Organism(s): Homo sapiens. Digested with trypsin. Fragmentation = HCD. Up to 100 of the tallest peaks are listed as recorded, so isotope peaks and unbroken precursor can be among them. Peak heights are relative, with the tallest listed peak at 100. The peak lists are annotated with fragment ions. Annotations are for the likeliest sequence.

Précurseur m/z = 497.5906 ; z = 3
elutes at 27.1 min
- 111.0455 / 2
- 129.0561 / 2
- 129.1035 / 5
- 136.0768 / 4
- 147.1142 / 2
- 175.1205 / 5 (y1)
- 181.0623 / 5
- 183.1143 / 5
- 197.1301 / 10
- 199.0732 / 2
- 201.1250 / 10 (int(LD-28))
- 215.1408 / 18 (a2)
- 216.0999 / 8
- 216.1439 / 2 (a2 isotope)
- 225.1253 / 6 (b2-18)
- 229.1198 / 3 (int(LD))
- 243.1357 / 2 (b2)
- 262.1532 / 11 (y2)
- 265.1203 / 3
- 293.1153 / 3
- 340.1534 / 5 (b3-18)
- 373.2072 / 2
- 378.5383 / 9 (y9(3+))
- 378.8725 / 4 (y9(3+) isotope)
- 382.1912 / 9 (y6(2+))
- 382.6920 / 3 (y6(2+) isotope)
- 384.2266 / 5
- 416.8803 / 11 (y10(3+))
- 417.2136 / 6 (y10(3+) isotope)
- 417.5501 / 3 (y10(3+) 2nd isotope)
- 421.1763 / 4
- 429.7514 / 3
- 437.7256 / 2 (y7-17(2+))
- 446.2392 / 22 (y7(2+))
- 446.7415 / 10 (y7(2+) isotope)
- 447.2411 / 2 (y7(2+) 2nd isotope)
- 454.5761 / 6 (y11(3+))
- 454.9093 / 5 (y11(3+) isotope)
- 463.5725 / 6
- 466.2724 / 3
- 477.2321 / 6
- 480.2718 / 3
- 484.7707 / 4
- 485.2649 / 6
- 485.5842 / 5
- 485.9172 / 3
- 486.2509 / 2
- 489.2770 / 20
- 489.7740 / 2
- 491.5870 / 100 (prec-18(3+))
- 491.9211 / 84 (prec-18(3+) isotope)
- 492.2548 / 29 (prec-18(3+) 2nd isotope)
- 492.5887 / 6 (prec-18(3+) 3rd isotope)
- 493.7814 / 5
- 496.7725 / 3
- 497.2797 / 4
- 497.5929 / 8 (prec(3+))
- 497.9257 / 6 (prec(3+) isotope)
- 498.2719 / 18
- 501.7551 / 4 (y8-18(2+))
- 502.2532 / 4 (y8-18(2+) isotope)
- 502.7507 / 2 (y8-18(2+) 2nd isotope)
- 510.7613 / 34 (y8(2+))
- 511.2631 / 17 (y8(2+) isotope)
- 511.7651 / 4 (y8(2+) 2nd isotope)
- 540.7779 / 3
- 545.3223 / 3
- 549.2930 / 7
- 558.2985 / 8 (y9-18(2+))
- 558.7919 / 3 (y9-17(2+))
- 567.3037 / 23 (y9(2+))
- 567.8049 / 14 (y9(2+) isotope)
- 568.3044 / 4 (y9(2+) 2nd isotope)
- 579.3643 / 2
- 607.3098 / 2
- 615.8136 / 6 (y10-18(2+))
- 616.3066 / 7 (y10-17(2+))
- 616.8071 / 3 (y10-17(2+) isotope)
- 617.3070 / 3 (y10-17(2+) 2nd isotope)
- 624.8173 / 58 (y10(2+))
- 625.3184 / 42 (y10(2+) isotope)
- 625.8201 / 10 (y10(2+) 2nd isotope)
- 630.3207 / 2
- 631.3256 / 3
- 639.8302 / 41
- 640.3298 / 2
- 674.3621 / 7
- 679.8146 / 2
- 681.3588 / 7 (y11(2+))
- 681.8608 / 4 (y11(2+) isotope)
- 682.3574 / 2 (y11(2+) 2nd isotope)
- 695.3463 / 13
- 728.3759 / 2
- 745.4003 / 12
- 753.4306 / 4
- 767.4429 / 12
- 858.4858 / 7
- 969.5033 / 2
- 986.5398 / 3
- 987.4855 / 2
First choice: ELDLEKSREESR
Probability correct: 0.99
Chemical formula: C60H103N19O25 | Calculated mass: 1489.7372 Da | Mass error: +8.5 ppm | Explained intensity: 70% | Species: Homo sapiens | Measured neutral mass: 1489.750 Da